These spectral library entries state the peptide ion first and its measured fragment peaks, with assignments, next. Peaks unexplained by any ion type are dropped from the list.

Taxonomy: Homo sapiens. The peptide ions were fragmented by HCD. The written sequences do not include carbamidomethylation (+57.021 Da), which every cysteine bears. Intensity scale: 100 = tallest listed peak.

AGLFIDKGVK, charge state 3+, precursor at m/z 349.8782
101.071(7%) "a(2)+"
101.108(1%) "imm(K)"
120.081(100%) "imm(F)"
129.065(7%) "b(2)+"
129.102(44%) "y(1)-H2O+"
130.087(17%) "y(1)-NH3+"
147.113(35%) "y(1)+"
242.149(2%) "b(3)+"
246.182(2%) "y(2)+"
303.203(9%) "y(3)+"
318.182(5%) "GLF internal"
330.209(2%) "y(6)++"
376.189(1%) "FID internal"
400.218(2%) "DKGV internal"
403.742(16%) "y(7)++"
414.234(2%) "IDKG internal"
431.299(14%) "y(4)+"
488.796(7%) "y(9)++"
546.325(25%) "y(5)+"
641.395(2%) "y(6)-H2O+"
659.409(34%) "y(6)+"
806.476(30%) "y(7)+"
How sure: very high

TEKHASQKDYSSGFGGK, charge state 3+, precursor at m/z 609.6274
101.071(5%) "imm(Q)"
110.072(10%) "imm(H)"
120.081(5%) "imm(F)"
129.102(100%) "y(1)-H2O+"
130.086(8%) "y(1)-NH3+"
136.076(10%) "imm(Y)"
147.113(14%) "y(1)+"
159.077(4%) "AS internal"
186.124(5%) "y(2)-H2O+"
203.103(29%) "a(2)+"
204.134(13%) "y(2)+"
209.103(10%) "HA internal"
231.097(15%) "b(2)+"
251.102(4%) "YS internal"
261.155(17%) "y(3)+"
359.193(4%) "b(3)+"
408.226(5%) "y(4)+"
447.229(6%) "b(8)-NH3++"
455.741(24%) "b(8)++"
465.247(12%) "y(5)+"
478.240(18%) "b(4)-H2O+"
490.235(4%) "y(14)+++"
490.569(4%) "y(14)+++ isotope"
490.902(5%) "y(14)+++ 2nd isotope"
496.251(4%) "b(4)+"
504.249(10%) "b(9)-H2O++"
513.255(25%) "b(9)++"
523.252(17%) "y(10)++"
532.930(18%) "y(15)+++"
552.280(26%) "y(6)+"
567.287(10%) "b(5)+"
575.944(7%) "y(16)+++"
578.276(6%) "y(11)-H2O++"
594.787(12%) "b(10)++"
595.286(17%) "b(10)++ isotope"
603.623(28%) "precursor-H2O+++"
622.289(4%) "y(7)-NH3+"
630.797(9%) "y(12)++"
639.308(44%) "y(7)+"
654.322(6%) "b(6)+"
657.306(4%) "y(13)-H2O++"
666.315(22%) "y(13)++"
710.335(4%) "b(13)++"
725.839(8%) "y(14)-H2O++"
726.338(11%) "y(14)-NH3++"
734.844(69%) "y(14)++"
764.368(5%) "b(7)-H2O+"
782.379(14%) "b(7)+"
783.861(3%) "b(14)++"
784.370(6%) "y(8)-H2O+"
790.383(7%) "y(15)-NH3++"
798.892(31%) "y(15)++"
802.377(49%) "y(8)+"
812.369(3%) "b(15)++"
840.884(3%) "b(16)++"
863.415(4%) "y(16)++"
910.472(4%) "b(8)+"
917.401(61%) "y(9)+"
1045.497(11%) "y(10)+"
1260.576(5%) "y(12)+"
How sure: very high